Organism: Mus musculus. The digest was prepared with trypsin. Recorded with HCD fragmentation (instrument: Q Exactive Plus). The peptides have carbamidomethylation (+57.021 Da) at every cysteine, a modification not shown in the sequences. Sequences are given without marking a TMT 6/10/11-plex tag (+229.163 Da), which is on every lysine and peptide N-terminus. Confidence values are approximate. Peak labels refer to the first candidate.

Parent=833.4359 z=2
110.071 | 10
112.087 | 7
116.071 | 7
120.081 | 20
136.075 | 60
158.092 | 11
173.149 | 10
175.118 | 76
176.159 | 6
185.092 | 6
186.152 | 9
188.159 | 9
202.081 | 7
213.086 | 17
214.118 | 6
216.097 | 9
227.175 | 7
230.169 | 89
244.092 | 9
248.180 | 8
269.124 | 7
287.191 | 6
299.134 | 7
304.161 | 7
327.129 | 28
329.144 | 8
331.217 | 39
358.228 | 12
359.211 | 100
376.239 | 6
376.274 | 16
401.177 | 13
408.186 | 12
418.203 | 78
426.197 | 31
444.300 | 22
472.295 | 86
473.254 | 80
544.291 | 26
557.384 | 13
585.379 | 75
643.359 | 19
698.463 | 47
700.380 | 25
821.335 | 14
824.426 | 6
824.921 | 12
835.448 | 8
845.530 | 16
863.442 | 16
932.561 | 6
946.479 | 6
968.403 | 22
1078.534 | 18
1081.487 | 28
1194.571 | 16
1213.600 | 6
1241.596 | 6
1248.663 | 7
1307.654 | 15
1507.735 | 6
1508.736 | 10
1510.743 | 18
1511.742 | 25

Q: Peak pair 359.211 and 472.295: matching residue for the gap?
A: For a gap of 113.084, the match is leucine or isoleucine (L/I), with residue mass 113.084.

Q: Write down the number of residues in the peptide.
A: Residue count: 12.

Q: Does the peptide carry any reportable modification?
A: Nope.

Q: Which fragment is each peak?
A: 359.211 b1, 230.169 whole tag, 472.295 b2, 418.203 y3, 175.118 y1, 585.379 b3, 698.463 b4, 331.217 a1, 1081.487 y9, 968.403 y8, 444.300 a2, 120.081 Imm-F, 845.530 b5, 1194.571 y10, 1307.654 y11, 821.335 y7, 401.177 y3-17, 557.384 a3, 824.921 precursor-17(2+), 158.092 y1-17, 216.097 internal NE-28, 244.092 internal NE, 304.161 y2, 202.081 internal SN, 1248.663 b9, 227.175 internal LI, 112.087 Imm-R-17, 824.426 precursor-18(2+), 932.561 b6

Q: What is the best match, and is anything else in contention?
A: ELILFSNSDNER - 0.99

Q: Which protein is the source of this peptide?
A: DNA topoisomerase 2-alpha (Top2a, Q01320), residues 701 to 712; it is shared, with other genes numbering 1.

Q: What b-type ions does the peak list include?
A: b1, b2, b3, b4, b5, b6 and b9.

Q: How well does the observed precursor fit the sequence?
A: Expected m/z 833.4359; deviation 0.0 ppm.

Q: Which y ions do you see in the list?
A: y1, y2, y3, y7, y8, y9, y10 and y11.